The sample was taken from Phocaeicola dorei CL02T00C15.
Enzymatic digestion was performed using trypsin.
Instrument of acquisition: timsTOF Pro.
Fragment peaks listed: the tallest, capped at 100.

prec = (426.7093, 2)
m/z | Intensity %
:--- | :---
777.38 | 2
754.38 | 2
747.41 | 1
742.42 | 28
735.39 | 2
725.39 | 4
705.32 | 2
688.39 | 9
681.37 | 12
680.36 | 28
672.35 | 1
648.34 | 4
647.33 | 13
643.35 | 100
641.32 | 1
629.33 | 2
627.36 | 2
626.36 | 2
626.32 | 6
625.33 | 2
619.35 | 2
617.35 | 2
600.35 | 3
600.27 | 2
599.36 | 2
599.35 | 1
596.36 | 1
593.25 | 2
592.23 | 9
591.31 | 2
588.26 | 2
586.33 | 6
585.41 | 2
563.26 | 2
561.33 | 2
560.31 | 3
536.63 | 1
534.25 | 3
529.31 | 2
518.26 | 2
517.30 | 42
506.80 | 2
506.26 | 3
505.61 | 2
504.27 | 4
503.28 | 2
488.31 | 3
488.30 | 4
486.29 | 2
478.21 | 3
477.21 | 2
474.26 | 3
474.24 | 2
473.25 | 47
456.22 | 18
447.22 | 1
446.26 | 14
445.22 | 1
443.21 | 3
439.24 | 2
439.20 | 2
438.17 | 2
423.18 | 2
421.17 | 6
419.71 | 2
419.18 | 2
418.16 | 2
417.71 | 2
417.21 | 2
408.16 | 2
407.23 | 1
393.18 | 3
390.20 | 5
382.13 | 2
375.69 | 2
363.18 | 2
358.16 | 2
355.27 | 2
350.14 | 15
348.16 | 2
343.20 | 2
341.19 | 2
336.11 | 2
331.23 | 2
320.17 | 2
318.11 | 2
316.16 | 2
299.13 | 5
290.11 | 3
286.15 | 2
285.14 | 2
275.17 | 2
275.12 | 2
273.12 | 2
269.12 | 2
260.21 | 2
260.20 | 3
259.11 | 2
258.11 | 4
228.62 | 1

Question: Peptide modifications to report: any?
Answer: Modifications to report: none.

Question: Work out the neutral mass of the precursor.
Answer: 851.404 Da, from (m/z − 1.00728) × 2.

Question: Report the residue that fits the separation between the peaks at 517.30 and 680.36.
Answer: For a gap of 163.06, the match is tyrosine (Y), with residue mass 163.06.

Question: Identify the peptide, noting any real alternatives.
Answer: GDYADALK (prob. 90%)

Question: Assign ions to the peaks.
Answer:
- y2, 260.20
- b3-H2O, 318.11
- b3, 336.11
- y4, 446.26
- y5, 517.30
- y6, 680.36
- y7-H2O, 777.38

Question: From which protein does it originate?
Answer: Tetratricopeptide repeat protein (FSA04_08965, A0A5C6LAE7), residues 145 to 152 (not unique: other genes encoding it, 2).

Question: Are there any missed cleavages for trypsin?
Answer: No missed cleavages.

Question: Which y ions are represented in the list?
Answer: y2, y4, y5 and y6.